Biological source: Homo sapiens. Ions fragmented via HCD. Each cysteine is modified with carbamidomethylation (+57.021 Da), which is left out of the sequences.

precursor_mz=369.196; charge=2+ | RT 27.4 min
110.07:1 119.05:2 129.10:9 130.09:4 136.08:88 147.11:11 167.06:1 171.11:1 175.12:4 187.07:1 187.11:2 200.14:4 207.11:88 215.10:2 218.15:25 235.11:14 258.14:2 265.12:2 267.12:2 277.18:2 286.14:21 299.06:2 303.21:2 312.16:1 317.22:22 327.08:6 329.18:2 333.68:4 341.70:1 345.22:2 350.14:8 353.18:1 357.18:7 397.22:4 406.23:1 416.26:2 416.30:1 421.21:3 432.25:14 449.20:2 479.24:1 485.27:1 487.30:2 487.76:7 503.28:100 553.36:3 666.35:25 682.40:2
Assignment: AYADVAK - 0.95
Chemical formula: C33H52N8O11
Theoretical neutral mass: 736.3756 Da
Explained intensity: 88%
Backbone bonds with an ion: 6 of 6
Source protein: Chloride intracellular channel protein 5 (CLIC5, Q9NZA1)
Location: 399-405
Taxon: Homo sapiens
Precursor neutral mass: 736.377 Da
Fragment matches: y1-H2O at 129.10, y1-NH3 at 130.09, imm. Y at 136.08, y1 at 147.11, internal-VA at 171.11, internal-AD at 187.07, internal-DV-CO at 187.11, y2-H2O at 200.14, a2 at 207.11, internal-DV at 215.10, y2 at 218.15, b2 at 235.11, internal-ADV at 286.14, y3 at 317.22, y6²⁺ at 333.68, internal-YAD at 350.14, internal-ADVA at 357.18, y4 at 432.25, internal-YADV at 449.20, y5-H2O at 485.27, y5 at 503.28, y6 at 666.35